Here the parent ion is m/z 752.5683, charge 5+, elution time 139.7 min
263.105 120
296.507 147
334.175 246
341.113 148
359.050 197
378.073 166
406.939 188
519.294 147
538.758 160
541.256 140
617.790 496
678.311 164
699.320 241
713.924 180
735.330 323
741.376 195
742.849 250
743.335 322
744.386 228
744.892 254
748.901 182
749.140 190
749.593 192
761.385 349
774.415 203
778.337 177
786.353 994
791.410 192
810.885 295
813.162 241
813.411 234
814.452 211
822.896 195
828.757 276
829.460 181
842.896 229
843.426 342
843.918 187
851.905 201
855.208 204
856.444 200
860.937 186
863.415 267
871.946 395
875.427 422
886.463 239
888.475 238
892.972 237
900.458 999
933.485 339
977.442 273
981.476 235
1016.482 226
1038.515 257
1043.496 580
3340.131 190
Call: GKGIYLWDVEGRKYFDFLSSYSAVNQGHC(cam)HPK, 0.90
Error: -1.3 ppm; Share of listed intensity explained: 27%; Bond coverage: 12 of 31; Protein: Ornithine aminotransferase, mitochondrial (OAT, P04181); Position in protein: 65-96; Neutral mass: 3757.805 Da; Residues whose order the peaks leave open: G1-Y5, L6-D8, V9-F17, S22-A23, N25-Q26, C29-K32
Explained peaks: 334.18 (internal-GIY) | 519.29 (b5) | 538.76 (y9^2+) | 541.26 (y4) | 617.79 (y11^2+) | 678.31 (y5) | 699.32 (y12^2+) | 735.33 (y6) | 742.85 (y13^2+) | 786.35 (y14^2+) | 842.90 (y15^2+) | 933.49 (b8) | 977.44 (y8)

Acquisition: Species listed for the study: Homo sapiens and Mus musculus. Protease used: trypsin. The spectra were recorded on Q Exactive.